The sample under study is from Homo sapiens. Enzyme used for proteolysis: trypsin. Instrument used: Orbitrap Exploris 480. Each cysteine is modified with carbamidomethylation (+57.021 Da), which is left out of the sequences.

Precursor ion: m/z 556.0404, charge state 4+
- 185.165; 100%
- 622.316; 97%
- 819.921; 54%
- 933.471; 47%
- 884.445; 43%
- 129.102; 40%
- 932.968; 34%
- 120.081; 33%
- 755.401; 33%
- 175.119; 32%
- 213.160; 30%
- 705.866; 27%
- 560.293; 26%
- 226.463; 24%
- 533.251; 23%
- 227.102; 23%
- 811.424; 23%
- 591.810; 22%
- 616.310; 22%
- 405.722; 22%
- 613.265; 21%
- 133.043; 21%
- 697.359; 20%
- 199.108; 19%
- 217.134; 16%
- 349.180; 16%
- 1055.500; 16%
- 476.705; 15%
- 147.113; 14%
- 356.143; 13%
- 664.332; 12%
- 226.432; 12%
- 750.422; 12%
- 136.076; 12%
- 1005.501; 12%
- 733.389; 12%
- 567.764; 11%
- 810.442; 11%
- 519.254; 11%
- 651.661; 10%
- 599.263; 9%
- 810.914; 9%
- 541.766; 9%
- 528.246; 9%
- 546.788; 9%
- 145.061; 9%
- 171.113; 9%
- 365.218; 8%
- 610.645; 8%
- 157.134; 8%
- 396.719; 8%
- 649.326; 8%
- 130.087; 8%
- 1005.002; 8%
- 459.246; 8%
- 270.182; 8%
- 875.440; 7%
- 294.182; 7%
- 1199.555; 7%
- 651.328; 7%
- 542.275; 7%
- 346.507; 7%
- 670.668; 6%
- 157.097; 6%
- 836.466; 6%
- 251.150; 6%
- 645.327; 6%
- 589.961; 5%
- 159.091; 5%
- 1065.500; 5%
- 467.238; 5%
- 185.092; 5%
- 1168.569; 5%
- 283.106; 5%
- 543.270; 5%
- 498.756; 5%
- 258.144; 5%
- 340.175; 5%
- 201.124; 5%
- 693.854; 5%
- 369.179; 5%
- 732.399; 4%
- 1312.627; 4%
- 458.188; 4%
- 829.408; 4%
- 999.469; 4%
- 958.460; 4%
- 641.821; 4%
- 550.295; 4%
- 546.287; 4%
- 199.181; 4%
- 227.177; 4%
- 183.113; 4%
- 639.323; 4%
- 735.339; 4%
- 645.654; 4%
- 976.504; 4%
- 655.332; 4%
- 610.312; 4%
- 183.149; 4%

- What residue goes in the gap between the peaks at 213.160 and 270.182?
  The residue mass of glycine (G) is 57.021, which matches the gap of 57.022.

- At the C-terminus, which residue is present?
  R (arginine).

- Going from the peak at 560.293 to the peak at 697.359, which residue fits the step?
  A difference of 137.066 is observed; it matches histidine (H), residue mass 137.059.

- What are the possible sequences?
  VLGSPEEVLDRTDIHTFHR
Conf.: 0.99

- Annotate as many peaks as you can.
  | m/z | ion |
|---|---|
| 175.119 | y1 |
| 459.246 | y3 |
| 560.293 | y4 |
| 697.359 | y5 |
| 349.180 | y5++ |
| 810.442 | y6 |
| 405.722 | y6++ |
| 591.810 | y9++ |
| 649.326 | y10++ |
| 705.866 | y11++ |
| 755.401 | y12++ |
| 819.921 | y13++ |
| 884.445 | y14++ |
| 589.961 | y14+++ |
| 932.968 | y15++ |
| 622.316 | y15+++ |
| 651.328 | y16+++ |
| 1005.002 | y17++ |
| 213.160 | b2 |
| 270.182 | b3 |
| 811.424 | b8 |
| 543.270 | y4-NH3 |
| 340.175 | y5-H2O++ |
| 396.719 | y6-H2O++ |
| 810.914 | y13-H2O++ |
| 875.440 | y14-H2O++ |
| 185.165 | a2 |
| 145.061 | internal-GS |
| 157.097 | internal-SP-CO |
| 171.113 | internal-LG |
| 185.092 | internal-SP |
| 199.108 | internal-PE-CO |
| 227.102 | internal-PE |
| 251.150 | internal-IH |
| 258.144 | internal-LGS |
| 356.143 | internal-PEE |
| 120.081 | Imm-F |
| 651.661 | y16+++ iso1 |
| 933.471 | y15++ iso1 |
| 1005.501 | y17++ iso1 |